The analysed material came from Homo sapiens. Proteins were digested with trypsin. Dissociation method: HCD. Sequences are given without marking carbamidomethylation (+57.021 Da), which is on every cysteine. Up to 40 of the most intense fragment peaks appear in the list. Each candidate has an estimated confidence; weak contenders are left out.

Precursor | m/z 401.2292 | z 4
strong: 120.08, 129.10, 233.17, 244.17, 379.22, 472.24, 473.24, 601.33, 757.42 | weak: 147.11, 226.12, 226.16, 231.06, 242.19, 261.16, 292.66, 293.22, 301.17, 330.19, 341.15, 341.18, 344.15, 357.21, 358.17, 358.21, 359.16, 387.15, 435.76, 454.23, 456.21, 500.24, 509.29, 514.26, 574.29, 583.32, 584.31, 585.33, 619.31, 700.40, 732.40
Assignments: 147.11 y1 +K, 244.17 y2 +P, 358.21 y3 +N, 473.24 y4 +D, 601.33 y5 +K, 301.17 y5^2, 700.40 y6 +V, 757.42 y7 +G, 379.22 y7^2, 435.76 y8^2 +L, 509.29 y9^2 +F, 242.19 b2 +LK, 357.21 b3 +D, 472.24 b4 +D, 585.33 b5 +L, 732.40 b6 +F, 129.10 y1-18, 226.16 y2-18, 341.18 y3-17, 456.21 y4-17, 583.32 y5-18, 292.66 y5-17^2, 454.23 b4-18, 231.06 internal DD, 233.17 internal LF-28, 261.16 internal LF, 344.15 internal DDL, 358.17 internal KDN, 359.16 internal KDD, 120.08 immonium F
Interpretation: LKDDLFLGVKDNPK
Certainty: 99%
Molecular formula: C73H120N18O22; Monoisotopic mass: 1600.8825 Da; Cleavages seen: 12 of 13; Protein match: Histone-lysine N-methyltransferase SMYD1 (SMYD1, Q8NB12); Precursor neutral mass: 1600.888 Da; Residues the ladder does not order: L1-K2